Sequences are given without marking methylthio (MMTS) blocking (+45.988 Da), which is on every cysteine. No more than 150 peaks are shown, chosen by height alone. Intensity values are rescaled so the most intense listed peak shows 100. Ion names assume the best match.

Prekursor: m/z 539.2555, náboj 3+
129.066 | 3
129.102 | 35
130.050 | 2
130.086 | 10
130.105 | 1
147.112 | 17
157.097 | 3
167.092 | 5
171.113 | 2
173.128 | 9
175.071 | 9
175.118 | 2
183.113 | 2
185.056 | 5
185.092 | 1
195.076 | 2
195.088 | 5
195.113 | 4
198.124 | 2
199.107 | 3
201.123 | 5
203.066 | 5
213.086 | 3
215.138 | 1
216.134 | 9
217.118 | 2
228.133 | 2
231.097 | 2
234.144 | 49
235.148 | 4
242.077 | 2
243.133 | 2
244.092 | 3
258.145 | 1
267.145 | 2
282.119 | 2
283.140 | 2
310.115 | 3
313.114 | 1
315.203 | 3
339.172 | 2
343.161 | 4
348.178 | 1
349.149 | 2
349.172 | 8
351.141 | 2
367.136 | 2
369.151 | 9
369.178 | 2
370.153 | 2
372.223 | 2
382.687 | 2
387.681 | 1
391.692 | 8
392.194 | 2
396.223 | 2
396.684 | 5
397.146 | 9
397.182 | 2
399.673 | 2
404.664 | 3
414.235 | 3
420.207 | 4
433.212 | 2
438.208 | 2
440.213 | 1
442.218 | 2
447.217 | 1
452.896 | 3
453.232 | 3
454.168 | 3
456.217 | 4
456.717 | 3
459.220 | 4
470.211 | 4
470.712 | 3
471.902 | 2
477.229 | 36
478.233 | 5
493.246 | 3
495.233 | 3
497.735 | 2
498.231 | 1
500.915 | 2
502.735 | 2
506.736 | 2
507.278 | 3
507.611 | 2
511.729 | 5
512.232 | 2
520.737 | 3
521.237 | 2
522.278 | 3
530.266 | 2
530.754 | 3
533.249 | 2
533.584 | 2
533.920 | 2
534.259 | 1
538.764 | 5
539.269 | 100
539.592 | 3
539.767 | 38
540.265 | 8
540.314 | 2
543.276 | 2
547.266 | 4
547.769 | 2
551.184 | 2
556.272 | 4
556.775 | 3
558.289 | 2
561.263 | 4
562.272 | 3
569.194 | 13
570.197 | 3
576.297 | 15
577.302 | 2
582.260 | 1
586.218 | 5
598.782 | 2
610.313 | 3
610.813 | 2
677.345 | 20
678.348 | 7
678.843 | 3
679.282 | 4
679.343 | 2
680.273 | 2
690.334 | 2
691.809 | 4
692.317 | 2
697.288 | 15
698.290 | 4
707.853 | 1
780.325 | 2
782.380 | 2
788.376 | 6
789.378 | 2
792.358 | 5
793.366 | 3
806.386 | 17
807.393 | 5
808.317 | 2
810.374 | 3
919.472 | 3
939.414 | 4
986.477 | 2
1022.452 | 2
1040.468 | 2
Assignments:
* 147.11 = y1
* 234.14 = y2
* 349.17 = y3
* 420.21 = y4
* 477.23 = y5
* 576.30 = y6
* 677.35 = y7
* 806.39 = y8
* 919.47 = y9
* 610.31 = y12^2
* 452.90 = y13^3
* 471.90 = y14^3
* 500.92 = y15^3
* 203.07 = b2
* 397.15 = b4
* 454.17 = b5
* 569.19 = b6
* 697.29 = b7
* 349.15 = b7^2
* 810.37 = b8
* 939.41 = b9
* 470.21 = b9^2
* 1040.47 = b10
* 520.74 = b10^2
* 598.78 = b12^2
* 691.81 = b14^2
* 129.10 = y1-H2O
* 130.09 = y1-NH3
* 216.13 = y2-H2O
* 217.12 = y2-NH3
* 459.22 = y5-H2O
* 558.29 = y6-H2O
* 788.38 = y8-H2O
* 185.06 = b2-H2O
* 242.08 = b3-H2O
* 551.18 = b6-H2O
* 679.28 = b7-H2O
* 792.36 = b8-H2O
* 396.68 = b8-H2O^2
* 1022.45 = b10-H2O
* 511.73 = b10-H2O^2
* 561.26 = b11-H2O^2
* 175.07 = a2
* 369.15 = a4
* 782.38 = a8
* 533.25 = precursor-H2O^3
* 129.07 = GA internal
* 157.10 = VG internal
* 167.09 = GH-CO internal
* 173.13 = TV-CO internal
* 183.11 = TV-H2O internal
* 195.09 = GH internal
* 201.12 = TV internal
* 213.09 = ET-H2O internal
* 215.14 = IE-CO internal
* 228.13 = VGA internal
* 231.10 = ET internal
* 243.13 = IE internal
* 244.09 = GAD internal
* 258.15 = TVG internal
* 282.12 = SGH internal
* 310.12 = HGD internal
* 343.16 = VGAD internal
* 367.14 = GHGD internal
* 414.24 = GDKI internal
* 438.21 = HGDK internal
* 130.11 = y1-H2O isotope
* 235.15 = y2 isotope
* 370.15 = a4 isotope
* 453.23 = y13^3 isotope
* 470.71 = b9^2 isotope
* 478.23 = y5 isotope
* 512.23 = b10-H2O^2 isotope
* 521.24 = b10^2 isotope
* 533.58 = precursor-H2O^3 isotope
* 533.92 = precursor-H2O^3 2nd isotope
* 570.20 = b6 isotope
* 577.30 = y6 isotope
* 610.81 = y12^2 isotope
* 678.35 = y7 isotope
* 698.29 = b7 isotope
* 789.38 = y8-H2O isotope
* 793.37 = b8-H2O isotope
* 807.39 = y8 isotope
Best match: DSGHGDKIETVGADSK
Match probability: 99%
Lower-ranked matches: none
Mods: none; Elemental formula: C65H106N20O28; Intensity explained: 62%; Bond coverage: 15 of 15; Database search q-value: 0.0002; Order taken from the database: none

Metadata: This sample is of Marchantia polymorpha origin. Digest: trypsin. Mass spectrometer: Orbitrap Exploris 480. Fragmentation method: HCD.